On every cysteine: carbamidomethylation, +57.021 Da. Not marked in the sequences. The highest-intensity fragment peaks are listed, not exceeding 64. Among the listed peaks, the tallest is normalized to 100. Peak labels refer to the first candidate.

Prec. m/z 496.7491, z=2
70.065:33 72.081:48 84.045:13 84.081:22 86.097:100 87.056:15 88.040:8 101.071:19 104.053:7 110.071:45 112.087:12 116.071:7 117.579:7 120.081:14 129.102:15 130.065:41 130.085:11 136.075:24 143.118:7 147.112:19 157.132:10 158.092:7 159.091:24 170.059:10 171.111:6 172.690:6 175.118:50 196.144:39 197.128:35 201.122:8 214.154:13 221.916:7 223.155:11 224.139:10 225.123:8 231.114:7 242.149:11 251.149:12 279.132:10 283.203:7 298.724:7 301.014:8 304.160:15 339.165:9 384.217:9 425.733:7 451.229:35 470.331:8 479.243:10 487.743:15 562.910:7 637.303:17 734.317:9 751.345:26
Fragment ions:
175.118	y1 +R
304.160	y2 +E
451.229	y3 +F
637.303	y4 +W
751.345	y5 +N
242.149	b2 +QL
158.092	y1-NH3
734.317	y5-NH3
224.139	b2-H2O
225.123	b2-NH3
339.165	b3-NH3
101.071	a1
214.154	a2
487.743	prec-H2O++
84.045	immonium E-H2O
86.097	immonium L/I
87.056	immonium N
112.087	immonium R-NH3
120.081	immonium F
159.091	immonium W
Likeliest peptide: QLNWFER
Confidence in the match: 0.99
Mods: none
Molecular formula: C46H65N13O12
Calculated mass: 991.4876 Da
Precursor error: -3.9 ppm
Bonds covered: 5 of 6
Protein: uroporphyrinogen-III C-methyltransferase (hemD, A0A0K2GBE6)
Protein positions: 247-253
Species: Nitrospira moscoviensis
Observed mass: 991.484 Da

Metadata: Species of origin: Nitrospira moscoviensis. Conditions of this sample: run type: fraction series; strain: M-1; genome: NZ_CP011801.1; material: cells; medium: NOB mineral salts medium with nitrite; setting: membrane bioreactor, steady state; extract: soluble protein fraction, high pH reversed-phase fractionated; fraction: high pH fraction 8. Cleavage enzyme: trypsin. Mass spectrometer: Q Exactive.